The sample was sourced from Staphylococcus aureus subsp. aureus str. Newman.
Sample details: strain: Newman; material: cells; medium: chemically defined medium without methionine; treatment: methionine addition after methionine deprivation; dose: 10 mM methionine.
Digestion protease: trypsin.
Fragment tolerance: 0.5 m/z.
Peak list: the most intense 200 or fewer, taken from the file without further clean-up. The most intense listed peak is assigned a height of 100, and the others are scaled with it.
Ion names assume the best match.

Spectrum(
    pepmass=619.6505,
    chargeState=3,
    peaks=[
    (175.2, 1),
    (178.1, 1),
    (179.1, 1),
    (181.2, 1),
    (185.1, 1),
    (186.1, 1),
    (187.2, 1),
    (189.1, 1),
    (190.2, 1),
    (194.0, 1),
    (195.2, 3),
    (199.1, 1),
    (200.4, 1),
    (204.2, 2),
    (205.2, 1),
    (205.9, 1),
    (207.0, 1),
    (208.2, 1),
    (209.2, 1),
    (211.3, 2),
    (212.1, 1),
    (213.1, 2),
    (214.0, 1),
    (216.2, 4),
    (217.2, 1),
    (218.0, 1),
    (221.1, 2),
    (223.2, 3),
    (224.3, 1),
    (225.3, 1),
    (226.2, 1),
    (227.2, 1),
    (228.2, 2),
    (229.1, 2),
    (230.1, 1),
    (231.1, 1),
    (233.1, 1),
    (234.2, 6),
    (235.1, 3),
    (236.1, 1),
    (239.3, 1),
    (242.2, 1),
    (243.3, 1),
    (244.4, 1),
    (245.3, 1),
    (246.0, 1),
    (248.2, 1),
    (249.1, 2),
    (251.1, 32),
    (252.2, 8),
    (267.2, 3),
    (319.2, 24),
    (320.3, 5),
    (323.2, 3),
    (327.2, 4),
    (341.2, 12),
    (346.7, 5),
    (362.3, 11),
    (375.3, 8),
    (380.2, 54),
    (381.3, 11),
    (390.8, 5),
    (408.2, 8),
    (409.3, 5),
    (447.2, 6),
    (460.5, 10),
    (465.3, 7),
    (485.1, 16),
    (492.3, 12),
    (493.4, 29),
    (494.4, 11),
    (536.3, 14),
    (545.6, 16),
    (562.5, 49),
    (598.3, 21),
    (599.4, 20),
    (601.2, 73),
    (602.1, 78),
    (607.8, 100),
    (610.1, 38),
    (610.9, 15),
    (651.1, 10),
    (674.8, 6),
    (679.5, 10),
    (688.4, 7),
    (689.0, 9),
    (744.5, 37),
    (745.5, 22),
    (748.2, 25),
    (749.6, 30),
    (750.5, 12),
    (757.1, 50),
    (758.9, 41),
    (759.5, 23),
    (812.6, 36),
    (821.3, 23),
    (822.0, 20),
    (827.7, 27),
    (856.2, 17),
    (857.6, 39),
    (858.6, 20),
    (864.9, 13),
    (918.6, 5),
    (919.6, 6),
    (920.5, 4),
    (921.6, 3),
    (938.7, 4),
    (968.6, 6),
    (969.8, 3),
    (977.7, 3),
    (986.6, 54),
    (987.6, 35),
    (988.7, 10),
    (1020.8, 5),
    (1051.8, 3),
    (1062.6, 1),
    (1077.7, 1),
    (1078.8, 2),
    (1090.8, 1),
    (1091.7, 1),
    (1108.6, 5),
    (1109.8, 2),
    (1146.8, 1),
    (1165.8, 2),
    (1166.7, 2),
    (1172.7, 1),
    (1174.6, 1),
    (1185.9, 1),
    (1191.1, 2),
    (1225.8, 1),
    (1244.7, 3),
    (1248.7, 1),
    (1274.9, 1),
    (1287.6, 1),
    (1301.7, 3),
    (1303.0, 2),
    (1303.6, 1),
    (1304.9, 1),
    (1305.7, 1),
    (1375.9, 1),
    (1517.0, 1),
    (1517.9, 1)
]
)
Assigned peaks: 341.2 is y3+ +HGK, 749.6 is y6+ +H[Carbamidomethyl]VD, 375.3 is y6++, 919.6 is y8+ +IG, 460.5 is y8++, 688.4 is y13++, 757.1 is y14++ +H, 821.3 is y15++ +E, 216.2 is b2+ +SK, 390.8 is b7++, 1108.6 is b11+, 758.9 is b14++ +H[Carbamidomethyl]VD, 827.7 is b15++ +H, 856.2 is b16++ +G, 323.2 is y3-H2O+, 679.5 is y13-H2O++, 748.2 is y14-H2O++, 812.6 is y15-H2O++, 327.2 is b3-H2O+, 465.3 is b4-NH3+, 536.3 is b5-NH3+, 750.5 is y6+ 13C
Proposed peptide: SKEHANIGTIGH[Carbamidomethyl]VDHGK
Est. probability: 0.55